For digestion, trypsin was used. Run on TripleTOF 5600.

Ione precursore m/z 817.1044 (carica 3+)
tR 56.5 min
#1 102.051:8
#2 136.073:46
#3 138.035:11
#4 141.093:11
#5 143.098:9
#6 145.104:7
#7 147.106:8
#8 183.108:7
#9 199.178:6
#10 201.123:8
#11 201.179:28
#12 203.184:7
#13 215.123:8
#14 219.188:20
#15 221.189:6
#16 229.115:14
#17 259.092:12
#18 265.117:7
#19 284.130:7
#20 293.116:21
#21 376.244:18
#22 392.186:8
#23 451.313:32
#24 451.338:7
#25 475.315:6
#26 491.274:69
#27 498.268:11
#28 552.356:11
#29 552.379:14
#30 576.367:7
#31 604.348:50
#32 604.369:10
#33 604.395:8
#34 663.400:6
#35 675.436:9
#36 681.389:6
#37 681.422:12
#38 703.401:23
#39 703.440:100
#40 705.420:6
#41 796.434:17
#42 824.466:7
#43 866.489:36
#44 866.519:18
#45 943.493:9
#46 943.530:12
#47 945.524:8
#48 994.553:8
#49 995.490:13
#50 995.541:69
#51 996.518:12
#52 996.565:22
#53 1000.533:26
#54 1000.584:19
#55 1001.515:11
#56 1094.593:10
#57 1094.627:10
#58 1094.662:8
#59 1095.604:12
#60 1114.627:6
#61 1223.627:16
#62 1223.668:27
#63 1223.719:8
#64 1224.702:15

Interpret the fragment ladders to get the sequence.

At charge 3+, a precursor m/z of 817.1044 gives a neutral mass of 2448.291 Da.

y ladder, starting at 19.018 for water plus a proton, read from the C-terminus:
y1 451.313: +432.295 = K(+304.21)
y2 552.356: +101.043 = T
y4 796.434: +244.078 = a gap that could be D + E, or M(+15.99) + P
y5 943.493: +147.059 = F
y6 1000.533: +57.040 = G
Step from the last y ion to MH+: 1448.77 = an unread stretch

Reading from the N-terminal end, the b series starts at a proton (1.007):
b1 376.244: +375.237 = A with the terminal +304.21
b2 491.274: +115.030 = D
b3 604.369: +113.095 = L/I
b4 703.440: +99.071 = V
b5 866.489: +163.049 = Y
b6 995.541: +129.052 = E
b7 1094.593: +99.052 = V
b8 1223.627: +129.034 = E

The complement of y 1000.533 lies 226.15 from b 1223.627: an unread stretch

The steps fix (+304.21)-ADLVYEVE{226.15}GF{244.078}TK(+304.21), where a mass stands for residues that they leave open. L = Leu or Ile.

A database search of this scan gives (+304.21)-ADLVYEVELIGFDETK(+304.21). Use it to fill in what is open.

- LI: calculated 226.168, observed 226.15
- DE: calculated 244.070, observed 244.078
Its calculated mass is 2448.325 Da, and the precursor gives 2448.291.

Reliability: firm
Annotation: 451.313 -> y1 +K(+304.21) | 552.356 -> y2 +T | 796.434 -> y4 +DE | 943.493 -> y5 +F | 1000.533 -> y6 +G | 376.244 -> b1 +(+304.21)-A | 491.274 -> b2 +D | 604.369 -> b3 +L | 703.440 -> b4 +V | 866.489 -> b5 +Y | 995.541 -> b6 +E | 1094.593 -> b7 +V | 1223.627 -> b8 +E | 663.400 -> y3-H2O | 1095.604 -> y7-H2O | 576.367 -> a3 | 136.073 -> imm(Y)